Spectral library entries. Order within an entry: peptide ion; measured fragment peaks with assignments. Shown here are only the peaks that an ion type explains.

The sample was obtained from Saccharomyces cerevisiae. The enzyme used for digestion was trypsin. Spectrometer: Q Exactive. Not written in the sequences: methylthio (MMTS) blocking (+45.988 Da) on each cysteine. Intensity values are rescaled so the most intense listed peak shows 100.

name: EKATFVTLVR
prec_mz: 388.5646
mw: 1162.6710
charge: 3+
peak_list:
  - {peak_mz: 84.045, relInt: 9, label: "Imm-E-H2O"}
  - {peak_mz: 84.081, relInt: 38, label: "Imm-K-NH3"}
  - {peak_mz: 86.097, relInt: 82, label: "Imm-L/I"}
  - {peak_mz: 120.081, relInt: 100, label: "Imm-F"}
  - {peak_mz: 158.092, relInt: 4, label: "y(1)-NH3"}
  - {peak_mz: 175.119, relInt: 37, label: "y(1)"}
  - {peak_mz: 240.133, relInt: 10, label: "b(2)-H2O"}
  - {peak_mz: 257.161, relInt: 8, label: "y(2)-NH3"}
  - {peak_mz: 258.144, relInt: 6, label: "b(2)"}
  - {peak_mz: 274.187, relInt: 21, label: "y(2)"}
  - {peak_mz: 311.170, relInt: 4, label: "b(3)-H2O"}
  - {peak_mz: 412.217, relInt: 5, label: "b(4)-H2O"}
  - {peak_mz: 488.318, relInt: 68, label: "y(4)"}
  - {peak_mz: 559.287, relInt: 12, label: "b(5)-H2O"}
  - {peak_mz: 577.295, relInt: 6, label: "b(5)"}
Probability correct: 99%